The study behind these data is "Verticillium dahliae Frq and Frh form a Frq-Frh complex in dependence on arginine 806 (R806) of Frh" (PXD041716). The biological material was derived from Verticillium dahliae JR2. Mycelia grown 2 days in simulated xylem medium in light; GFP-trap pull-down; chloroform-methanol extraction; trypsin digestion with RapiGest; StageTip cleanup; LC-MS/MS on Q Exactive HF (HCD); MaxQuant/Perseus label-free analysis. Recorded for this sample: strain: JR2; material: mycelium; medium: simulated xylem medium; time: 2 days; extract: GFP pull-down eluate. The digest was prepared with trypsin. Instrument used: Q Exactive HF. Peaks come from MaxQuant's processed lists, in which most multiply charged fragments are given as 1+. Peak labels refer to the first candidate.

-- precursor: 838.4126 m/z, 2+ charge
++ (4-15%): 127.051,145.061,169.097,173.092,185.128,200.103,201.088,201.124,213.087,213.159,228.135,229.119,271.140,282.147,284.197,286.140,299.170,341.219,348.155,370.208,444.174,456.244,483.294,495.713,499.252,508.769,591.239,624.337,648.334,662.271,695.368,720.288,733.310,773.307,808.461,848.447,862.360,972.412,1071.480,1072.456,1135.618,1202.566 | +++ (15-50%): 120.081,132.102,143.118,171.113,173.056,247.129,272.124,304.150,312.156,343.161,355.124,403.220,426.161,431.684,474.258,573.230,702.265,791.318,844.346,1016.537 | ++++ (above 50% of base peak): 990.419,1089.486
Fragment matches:
132.102: y1
247.129: y2
304.150: y3
403.220: y4
474.258: y5
201.088: b2
444.174: b5
591.239: b6
720.288: b7
791.318: b8
862.360: b9
990.419: b10
1089.486: b11
1202.566: b12
229.119: y2-H2O
286.140: y3-H2O
456.244: y5-H2O
355.124: b4-H2O
426.161: b5-H2O
573.230: b6-H2O
773.307: b8-H2O
844.346: b9-H2O
972.412: b10-H2O
1071.480: b11-H2O
1072.456: b11-NH3
173.092: a2
143.118: AV-CO internal
145.061: GD-CO internal
171.113: AV internal
173.056: GD internal
185.128: IA internal
200.103: AQ internal
213.159: VI internal
228.135: QV internal
271.140: AAQ internal
272.124: EAA internal
284.197: VIA internal
299.170: AQV internal
341.219: QVI internal
343.161: AVGD internal
348.155: AFE internal
370.208: AAQV internal
120.081: imm F
Match: EAGDAFEAAQVIAVGDL
Posterior probability: 0.99
Runners-up: nothing close
Modifications: none
Monoisotopic mass: 1674.8101 Da
Error: +0.3 ppm
Intensity explained: 78%
Specificity: one end was not made by the enzyme